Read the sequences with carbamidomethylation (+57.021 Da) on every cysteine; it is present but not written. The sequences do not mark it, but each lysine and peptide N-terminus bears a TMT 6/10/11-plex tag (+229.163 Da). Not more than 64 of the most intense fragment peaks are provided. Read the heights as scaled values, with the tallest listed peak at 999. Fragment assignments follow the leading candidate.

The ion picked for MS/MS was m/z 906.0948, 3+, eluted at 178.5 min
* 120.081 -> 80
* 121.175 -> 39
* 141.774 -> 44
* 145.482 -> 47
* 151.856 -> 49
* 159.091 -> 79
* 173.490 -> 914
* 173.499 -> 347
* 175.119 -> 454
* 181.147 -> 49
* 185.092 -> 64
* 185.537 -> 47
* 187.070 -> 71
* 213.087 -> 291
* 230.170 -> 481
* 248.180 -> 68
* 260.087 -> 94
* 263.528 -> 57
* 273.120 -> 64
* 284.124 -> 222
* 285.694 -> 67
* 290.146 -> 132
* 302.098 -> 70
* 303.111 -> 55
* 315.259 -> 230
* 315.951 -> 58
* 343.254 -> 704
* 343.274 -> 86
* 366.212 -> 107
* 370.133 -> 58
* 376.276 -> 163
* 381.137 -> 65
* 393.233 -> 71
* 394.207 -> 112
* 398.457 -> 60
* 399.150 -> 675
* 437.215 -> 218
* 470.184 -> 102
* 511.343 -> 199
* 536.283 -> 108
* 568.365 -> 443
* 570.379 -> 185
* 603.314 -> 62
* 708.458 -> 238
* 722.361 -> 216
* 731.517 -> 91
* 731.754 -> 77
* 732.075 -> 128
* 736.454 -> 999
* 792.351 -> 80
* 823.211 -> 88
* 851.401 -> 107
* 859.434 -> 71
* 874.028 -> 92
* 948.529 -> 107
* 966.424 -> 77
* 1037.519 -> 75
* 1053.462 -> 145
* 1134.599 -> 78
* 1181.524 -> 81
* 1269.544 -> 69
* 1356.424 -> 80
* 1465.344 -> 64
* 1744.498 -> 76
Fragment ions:
y1: 175.119
y2: 290.146
y3: 437.215
y4: 536.283
y5: 722.361
y6: 851.401
y7: 966.424
y8: 1053.462
y10: 1181.524
b1: 343.254
b3: 511.343
b4: 568.365
b6: 736.454
b8: 948.529
b10: 1134.599
y2-NH3: 273.120
a1: 315.259
a6: 708.458
int(PD-CO): 185.092
int(DA): 187.070
int(PD): 213.087
int(GDS): 260.087
int(APD): 284.124
int(DAD): 302.098
int(PAGPA): 394.207
int(PDAD): 399.150
int(PDADA): 470.184
immonium F: 120.081
immonium W: 159.091
whole tag: 230.170
Putative peptide: IPAGPAPDADAAGDSGASDEWVFDR
Chance of being right: 0.99
Lower-ranked matches: none in contention
Chemical formula: C115[13C]4H175N30[15N]O42
Mass error: +0.4 ppm
Share of listed intensity explained: 65%
Bond coverage: 15 of 24
Measured neutral mass: 2715.263 Da
Order not fixed by the main ion series: P2-A3, P5-A6, P7-D8, A9-D10, A11-S15, G16-A17

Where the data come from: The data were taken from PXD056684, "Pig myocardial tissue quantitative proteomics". The sample comes from Sus scrofa domesticus. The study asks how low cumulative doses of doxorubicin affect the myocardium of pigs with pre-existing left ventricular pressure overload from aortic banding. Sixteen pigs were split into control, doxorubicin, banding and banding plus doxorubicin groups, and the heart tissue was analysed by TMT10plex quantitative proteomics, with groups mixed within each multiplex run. Sample conditions: strain: Large White; material: myocardial tissue. Protease for the digest: trypsin. Run on Orbitrap Fusion, fragmented with HCD.